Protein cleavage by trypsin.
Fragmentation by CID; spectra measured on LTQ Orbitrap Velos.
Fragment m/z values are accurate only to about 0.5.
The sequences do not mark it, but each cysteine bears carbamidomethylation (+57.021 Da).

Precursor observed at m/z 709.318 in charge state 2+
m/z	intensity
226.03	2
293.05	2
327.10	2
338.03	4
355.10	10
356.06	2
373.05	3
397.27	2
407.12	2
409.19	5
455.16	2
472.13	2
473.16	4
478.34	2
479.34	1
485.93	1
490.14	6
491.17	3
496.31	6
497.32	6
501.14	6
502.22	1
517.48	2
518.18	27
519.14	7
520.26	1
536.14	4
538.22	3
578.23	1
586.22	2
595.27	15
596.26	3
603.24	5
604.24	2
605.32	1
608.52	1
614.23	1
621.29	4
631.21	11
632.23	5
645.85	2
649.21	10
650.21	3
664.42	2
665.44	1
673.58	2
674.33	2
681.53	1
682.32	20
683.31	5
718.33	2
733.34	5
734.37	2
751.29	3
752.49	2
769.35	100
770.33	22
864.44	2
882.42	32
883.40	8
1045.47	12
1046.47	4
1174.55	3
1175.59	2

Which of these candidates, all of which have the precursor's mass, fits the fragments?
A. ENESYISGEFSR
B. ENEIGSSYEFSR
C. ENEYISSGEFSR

Choice C (ENEYISSGEFSR). A count of matched b and y ions gives 8 for A, 6 for B and 11 for C.

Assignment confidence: 99%
Marked peaks:
409.19	y3
538.22	y4
595.27	y5
682.32	y6
769.35	y7
882.42	y8
1045.47	y9
1174.55	y10
373.05	b3
536.14	b4
649.21	b5
751.29	y7-H2O
355.10	b3-H2O
518.18	b4-H2O
631.21	b5-H2O
621.29	a5
596.26	y5 iso1
650.21	b5 iso1
683.31	y6 iso1
752.49	y7-H2O iso1
770.33	y7 iso1
883.40	y8 iso1
1046.47	y9 iso1
1175.59	y10 iso1